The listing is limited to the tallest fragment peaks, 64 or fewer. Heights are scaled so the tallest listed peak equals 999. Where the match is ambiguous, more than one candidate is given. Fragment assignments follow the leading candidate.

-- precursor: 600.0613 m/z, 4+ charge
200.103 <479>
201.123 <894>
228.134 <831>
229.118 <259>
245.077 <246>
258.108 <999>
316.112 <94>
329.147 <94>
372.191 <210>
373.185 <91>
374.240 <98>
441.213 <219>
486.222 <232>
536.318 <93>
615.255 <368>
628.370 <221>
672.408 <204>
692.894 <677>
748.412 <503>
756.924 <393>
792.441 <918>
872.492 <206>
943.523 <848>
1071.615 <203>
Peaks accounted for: 374.240 -> y3, 672.408 -> y6, 872.492 -> y8, 943.523 -> y9, 1071.615 -> y10, 536.318 -> y10^2, 628.370 -> y12^2, 692.894 -> y13^2, 756.924 -> y14^2, 792.441 -> y15^2, 258.108 -> b3, 486.222 -> b5, 615.255 -> b6, 748.412 -> y14-NH3^2, 200.103 -> AQ internal, 201.123 -> DL-CO internal, 228.134 -> LN internal, 229.118 -> DL internal, 245.077 -> DE internal, 316.112 -> DEA internal, 329.147 -> EAQ internal
Top candidate: AADLDEAQAQEALKAAENALNLK
Certainty: high
Modifications: none; Molecular formula: C101H169N29O38; Monoisotopic mass: 2396.2183 Da; Error: -0.9 ppm; Intensity explained: 94%; Protein match: ATP synthase epsilon chain (atpC, Q88BX5); Taxon: Pseudomonas putida; Observed mass: 2396.216 Da; Order taken from the database: A1-D3, L4-D5, A7-Q8, A12-L13, A16-E17, N18-L20, N21-K23

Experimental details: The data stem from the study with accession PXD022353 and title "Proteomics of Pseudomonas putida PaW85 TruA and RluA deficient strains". Sampled organism(s): Pseudomonas putida KT2440. Recorded for this sample: strain: PaW85 (KT2440 isogenic); material: whole cells; genotype: wild type; medium: M9 glucose + casamino acids; time: mid-log phase. The digestion used trypsin. Source instrument: LTQ Orbitrap XL.